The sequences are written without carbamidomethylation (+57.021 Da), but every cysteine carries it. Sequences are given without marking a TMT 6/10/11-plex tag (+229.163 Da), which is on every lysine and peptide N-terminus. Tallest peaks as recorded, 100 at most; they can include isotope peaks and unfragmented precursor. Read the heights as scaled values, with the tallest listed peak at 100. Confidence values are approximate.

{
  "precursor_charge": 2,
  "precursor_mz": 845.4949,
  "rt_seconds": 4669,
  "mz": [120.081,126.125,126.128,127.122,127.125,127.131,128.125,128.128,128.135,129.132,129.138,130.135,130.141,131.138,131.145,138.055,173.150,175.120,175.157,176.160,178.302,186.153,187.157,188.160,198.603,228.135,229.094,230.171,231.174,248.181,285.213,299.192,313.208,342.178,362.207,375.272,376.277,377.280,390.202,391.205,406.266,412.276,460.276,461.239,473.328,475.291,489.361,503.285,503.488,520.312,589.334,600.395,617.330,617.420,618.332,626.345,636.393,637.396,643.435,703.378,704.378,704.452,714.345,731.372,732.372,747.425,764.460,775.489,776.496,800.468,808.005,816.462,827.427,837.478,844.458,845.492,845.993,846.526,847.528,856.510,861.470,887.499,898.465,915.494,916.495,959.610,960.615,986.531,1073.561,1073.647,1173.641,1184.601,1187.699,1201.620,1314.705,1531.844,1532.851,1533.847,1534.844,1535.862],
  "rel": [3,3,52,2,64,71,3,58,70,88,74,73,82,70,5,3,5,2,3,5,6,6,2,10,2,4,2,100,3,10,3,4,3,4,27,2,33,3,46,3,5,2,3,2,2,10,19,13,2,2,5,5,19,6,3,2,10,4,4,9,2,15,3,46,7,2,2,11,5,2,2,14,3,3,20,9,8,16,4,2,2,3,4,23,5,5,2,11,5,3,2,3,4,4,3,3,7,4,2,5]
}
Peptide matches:
* CLNNLAASQLK | 99%
Modified residues: only the fixed ones
Chemical formula: C67[13C]8H130N18[15N]2O21S
Calculated monoisotopic mass: 1688.9649 Da
Precursor error: +6.1 ppm
Explained intensity: 86%
Backbone bonds with an ion: 9 of 10
Source protein: Peptidyl-prolyl cis-trans isomerase FKBP8 (Fkbp8, O35465)
Position in protein: 264-274
Taxon: Mus musculus
Peak labels:
230.171: whole tag
129.132: reporter
130.141: reporter
129.138: reporter
130.135: reporter
127.131: reporter
128.135: reporter
131.138: reporter
127.125: reporter
128.128: reporter
126.128: reporter
731.372: b4
390.202: b1
376.277: y1
362.207: a1
915.494: b6
489.361: y2
617.330: b3
704.452: y4
503.285: b2
986.531: b7
775.489: y5
475.291: a2
703.378: a4
845.492: precursor^2
845.993: precursor^2+i
732.372: b4+i
617.420: y3
916.495: b6+i
959.610: y7
589.334: a3
131.145: reporter
1073.561: b8
600.395: y3-NH3
776.496: y5+i
898.465: b6-NH3
1187.699: y9
1201.620: b9
342.178: int. LNN
228.135: int. LN
887.499: a6
231.174: whole tag+i
827.427: b5-NH3
1314.705: b10
128.125: reporter
391.205: b1+i
377.280: y1+i
1073.647: y8
1184.601: b9-NH3
714.345: b4-NH3
126.125: reporter
618.332: b3+i
229.094: int. NN
960.615: y7+i
704.378: a4+i
127.122: reporter

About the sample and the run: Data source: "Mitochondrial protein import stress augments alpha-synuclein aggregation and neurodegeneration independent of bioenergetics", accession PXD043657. The sample under study is from Mus musculus. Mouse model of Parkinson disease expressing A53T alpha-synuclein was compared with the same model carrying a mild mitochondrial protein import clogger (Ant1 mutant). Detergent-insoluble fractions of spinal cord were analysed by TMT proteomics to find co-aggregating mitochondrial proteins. Sample details: material: spinal cord, Triton X-100 insoluble fraction; extract: 0.5% Triton X-100 insoluble fraction. The digestion used trypsin. Measurements were performed with Orbitrap Fusion Lumos as the instrument.